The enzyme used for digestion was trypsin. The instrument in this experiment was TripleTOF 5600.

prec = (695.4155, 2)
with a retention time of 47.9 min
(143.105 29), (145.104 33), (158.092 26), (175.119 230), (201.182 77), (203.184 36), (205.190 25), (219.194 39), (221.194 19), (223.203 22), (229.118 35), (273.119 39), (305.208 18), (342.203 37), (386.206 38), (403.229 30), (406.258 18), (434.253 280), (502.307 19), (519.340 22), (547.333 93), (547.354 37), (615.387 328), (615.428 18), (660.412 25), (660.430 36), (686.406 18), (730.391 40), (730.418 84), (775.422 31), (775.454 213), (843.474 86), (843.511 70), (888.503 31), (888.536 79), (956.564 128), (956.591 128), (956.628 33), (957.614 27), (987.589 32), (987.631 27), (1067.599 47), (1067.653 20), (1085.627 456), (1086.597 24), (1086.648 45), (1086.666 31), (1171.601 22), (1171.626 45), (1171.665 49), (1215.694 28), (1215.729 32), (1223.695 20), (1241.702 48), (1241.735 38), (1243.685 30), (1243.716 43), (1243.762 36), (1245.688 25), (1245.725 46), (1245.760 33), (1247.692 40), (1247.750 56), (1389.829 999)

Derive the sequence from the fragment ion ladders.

The precursor ion (m/z 695.4155, charge 2+) has a neutral mass of 1388.816 Da.

y ions, from the C-terminus, starting at water plus a proton (19.018):
y1 175.119: +156.101 = R
y3 403.229: +228.110 = a gap, perhaps D + L/I, or E + V, or M + P
y4 502.307: +99.078 = V
y5 615.387: +113.080 = L/I
y6 730.418: +115.031 = D
Remaining mass between the last y ion and MH+: 659.41 = a gap (residues unknown)

b fragments, read from the N-terminus, starting with one proton (1.007):
b1 434.253: +433.246 = E with the terminal +304.21
b2 547.333: +113.080 = L/I
b3 660.430: +113.097 = L/I
b4 775.454: +115.024 = D
b5 888.536: +113.082 = L/I
b6 987.589: +99.053 = V
Final b -> MH+ less water: 384.22 = a gap (residues unknown)

So far the sequence reads [iTRAQ8plex]-ELLDLV<gap 228.110>R, with masses in place of the unread parts. I and L are not distinguished.

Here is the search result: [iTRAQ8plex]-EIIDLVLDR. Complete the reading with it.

228.110 = LD (calculated 228.111)
Total: 1388.818 Da calculated, 1388.816 Da from the precursor.

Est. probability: 99%
Fragment annotation:
m/z 175.119: y1
m/z 403.229: y3
m/z 502.307: y4
m/z 615.387: y5
m/z 730.418: y6
m/z 956.564: y8
m/z 434.253: b1
m/z 547.333: b2
m/z 660.430: b3
m/z 775.454: b4
m/z 888.536: b5
m/z 987.589: b6
m/z 1215.729: b8
m/z 158.092: y1-NH3
m/z 273.119: y2-NH3
m/z 386.206: y3-NH3
m/z 406.258: a1
m/z 519.340: a2
m/z 686.406: precursor-H2O 2+
m/z 1389.829: precursor
m/z 342.203: IID internal